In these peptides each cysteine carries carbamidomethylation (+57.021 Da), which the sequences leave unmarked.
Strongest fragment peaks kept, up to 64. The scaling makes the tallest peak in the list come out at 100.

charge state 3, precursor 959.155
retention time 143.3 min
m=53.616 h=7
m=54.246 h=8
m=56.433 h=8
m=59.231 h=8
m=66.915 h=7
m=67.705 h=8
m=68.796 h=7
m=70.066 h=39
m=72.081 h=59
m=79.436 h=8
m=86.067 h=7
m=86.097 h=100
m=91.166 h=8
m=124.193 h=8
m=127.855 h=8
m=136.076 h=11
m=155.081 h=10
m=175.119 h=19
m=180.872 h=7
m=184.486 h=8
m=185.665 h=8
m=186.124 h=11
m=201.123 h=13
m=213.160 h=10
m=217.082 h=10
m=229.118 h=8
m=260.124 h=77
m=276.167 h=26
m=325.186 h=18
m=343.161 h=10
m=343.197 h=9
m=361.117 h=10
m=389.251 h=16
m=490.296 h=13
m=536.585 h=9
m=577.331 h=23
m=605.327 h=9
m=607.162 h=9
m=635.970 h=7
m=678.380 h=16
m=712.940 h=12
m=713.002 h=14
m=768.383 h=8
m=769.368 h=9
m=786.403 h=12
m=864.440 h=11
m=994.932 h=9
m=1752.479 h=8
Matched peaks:
- 175.12: y1 +R
- 276.17: y2 +T
- 389.25: y3 +L
- 490.30: y4 +T
- 577.33: y5 +S
- 678.38: y6 +T
- 864.44: y8 +DA
- 213.16: b2 +VL
- 786.40: b8
- 186.12: y3-H2O 2+
- 768.38: b8-H2O
- 201.12: internal LS
- 217.08: internal ES
- 229.12: internal VE
- 260.12: internal ATS
- 325.19: internal PIN
- 343.16: internal NVE
- 361.12: internal MND
- 70.07: immonium P
- 72.08: immonium V
- 86.10: immonium L/I
Assignment: VLSANTEAPINVESLMNDIDATSTLTR
Chance of being right: 90%
Modifications: none
Calculated monoisotopic mass: 2874.4281 Da
Residues whose order the peaks leave open: V1-L2, S3-A8, P9-I19, D20-A21

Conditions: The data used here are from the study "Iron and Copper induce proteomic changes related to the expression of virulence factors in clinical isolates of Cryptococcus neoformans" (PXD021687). The sample under study is from Cryptococcus neoformans VNI. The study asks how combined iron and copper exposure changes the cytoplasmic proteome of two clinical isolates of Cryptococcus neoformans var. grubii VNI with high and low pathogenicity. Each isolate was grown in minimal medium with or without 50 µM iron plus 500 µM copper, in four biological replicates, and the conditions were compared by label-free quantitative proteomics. Sample details: strain: clinical isolate 2807 (VNI); material: cytoplasmic protein extract of yeast cells; medium: minimal medium. Enzyme: trypsin. The mass spectrometer used for acquisition was Q Exactive HF.